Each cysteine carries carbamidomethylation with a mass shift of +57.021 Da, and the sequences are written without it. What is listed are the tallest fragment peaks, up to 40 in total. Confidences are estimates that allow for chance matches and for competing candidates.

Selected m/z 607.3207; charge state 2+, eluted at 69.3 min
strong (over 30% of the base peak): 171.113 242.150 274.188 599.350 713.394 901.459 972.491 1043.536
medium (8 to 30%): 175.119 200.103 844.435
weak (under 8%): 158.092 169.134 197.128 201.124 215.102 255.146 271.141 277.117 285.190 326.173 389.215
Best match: AVAAGMNPLDVR, 99%
Monoisotopic mass: 1212.6285 Da
Precursor mass error: -1.4 ppm
Explained intensity: 95%
Bonds covered: 9 of 11
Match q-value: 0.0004
Protein match: Mitochondrial chaperonin (HSP60, B5YLQ5)
Location: 107-118
Peak annotations: {"158.092": "y_1-NH3", "171.113": "b_2", "175.119": "y_1", "200.103": "int AAG", "215.102": "int DV", "242.150": "b_3", "274.188": "y_2", "326.173": "int PLD", "389.215": "y_3", "599.350": "y_5", "713.394": "y_6", "844.435": "y_7", "901.459": "y_8", "972.491": "y_9", "1043.536": "y_10"}

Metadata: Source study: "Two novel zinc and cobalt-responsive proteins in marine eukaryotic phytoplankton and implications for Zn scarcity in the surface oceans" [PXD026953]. Log-phase biomass pooled from duplicate cultures; SDS/HEPES lysis, DTT/iodoacetamide, magnetic bead (SP3-like) cleanup, overnight trypsin digestion; reverse-phase LC-MS/MS on a Q Exactive, technical triplicate injections, spectral counting. Recorded for this sample: organism: Thalassiosira pseudonana; strain: CCMP1335; material: whole cells; treatment: cobalt added (no zinc); time: log phase; medium: EDTA-buffered trace metal seawater medium. The proteins had been digested by trypsin. Mass spectrometer used: Q Exactive.